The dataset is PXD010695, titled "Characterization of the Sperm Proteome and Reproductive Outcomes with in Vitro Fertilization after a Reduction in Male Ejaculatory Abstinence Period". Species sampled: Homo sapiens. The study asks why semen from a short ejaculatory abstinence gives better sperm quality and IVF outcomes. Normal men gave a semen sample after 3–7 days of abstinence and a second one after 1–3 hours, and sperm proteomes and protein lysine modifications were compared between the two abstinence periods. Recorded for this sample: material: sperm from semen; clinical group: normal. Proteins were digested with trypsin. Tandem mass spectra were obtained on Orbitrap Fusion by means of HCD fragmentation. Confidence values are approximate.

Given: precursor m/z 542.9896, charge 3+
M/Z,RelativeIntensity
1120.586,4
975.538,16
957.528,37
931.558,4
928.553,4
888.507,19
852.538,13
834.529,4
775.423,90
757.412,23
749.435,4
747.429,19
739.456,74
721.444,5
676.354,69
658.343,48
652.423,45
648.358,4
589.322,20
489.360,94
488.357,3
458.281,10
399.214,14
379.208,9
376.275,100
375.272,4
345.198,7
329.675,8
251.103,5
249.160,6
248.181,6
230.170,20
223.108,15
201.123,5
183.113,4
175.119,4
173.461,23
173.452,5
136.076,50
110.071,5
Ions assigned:
immonium Y 136.076
internal LS-18 183.113
internal LS 201.123
internal SY-28 223.108
whole tag 230.170
internal SY 251.103
b1 345.198
y1 376.275
b2 458.281
y2 489.360
b3 589.322
a4 648.358
y3 652.423
b4-18 658.343
b4 676.354
y4-18 721.444
y4 739.456
a5 747.429
b5-18 757.412
b5 775.423
y5-18 834.529
y5 852.538
b6 888.507
b7-18 957.528
b7 975.538
b8-18 1120.586
Interpretation: (tmt)-DIMSVLSYLK(tmt) (99%)
Mods: a TMT 6/10/11-plex tag on the N-terminus and a TMT 6/10/11-plex tag on K10 | Formula: C69[13C]8H129N13[15N]2O20S | Calculated mass: 1625.9468 Da | Explained intensity: 89% | Backbone bonds with an ion: 9 of 9 | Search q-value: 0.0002 | Protein match: Basal body-orientation factor 1 (BBOF1, Q8ND07) | Neutral mass: 1625.947 Da